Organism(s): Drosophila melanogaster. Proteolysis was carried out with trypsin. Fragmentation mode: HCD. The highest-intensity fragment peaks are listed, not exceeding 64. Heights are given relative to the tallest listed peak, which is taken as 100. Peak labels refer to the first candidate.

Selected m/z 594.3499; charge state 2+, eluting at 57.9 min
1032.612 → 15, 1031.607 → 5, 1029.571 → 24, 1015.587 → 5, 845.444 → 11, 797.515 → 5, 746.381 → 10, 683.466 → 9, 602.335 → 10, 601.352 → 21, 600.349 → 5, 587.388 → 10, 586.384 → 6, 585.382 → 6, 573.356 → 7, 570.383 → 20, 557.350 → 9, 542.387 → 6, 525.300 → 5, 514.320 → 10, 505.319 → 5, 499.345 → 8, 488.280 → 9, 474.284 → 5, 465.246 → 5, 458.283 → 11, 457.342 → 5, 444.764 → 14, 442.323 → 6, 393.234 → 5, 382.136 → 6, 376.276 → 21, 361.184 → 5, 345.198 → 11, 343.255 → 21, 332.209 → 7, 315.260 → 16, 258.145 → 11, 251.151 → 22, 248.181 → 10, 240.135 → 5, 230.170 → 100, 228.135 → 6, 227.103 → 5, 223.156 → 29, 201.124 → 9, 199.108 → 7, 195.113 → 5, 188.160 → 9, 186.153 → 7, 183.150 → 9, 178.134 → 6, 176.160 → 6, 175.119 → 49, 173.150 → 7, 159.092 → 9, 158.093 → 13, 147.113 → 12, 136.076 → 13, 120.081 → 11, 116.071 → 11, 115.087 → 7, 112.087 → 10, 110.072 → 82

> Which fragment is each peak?
175.119  y1 +R
746.381  y7
845.444  y8 +V
343.255  b1 +[TMT6plex]-L
442.323  b2 +V
499.345  b3 +G
570.383  b4 +A
683.466  b5 +L
797.515  b6 +N
158.093  y1-NH3
315.260  a1
542.387  a4
228.135  int(VGA)
112.087  imm. R-NH3
230.170  cleaved tag

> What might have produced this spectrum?
[TMT6plex]-LVGALNSER
Estimated confidence: 99%

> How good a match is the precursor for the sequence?
The calculated value is m/z 594.3509, and the resulting error is -1.7 ppm.

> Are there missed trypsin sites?
No missed cleavages.

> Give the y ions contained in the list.
y1, y7 and y8.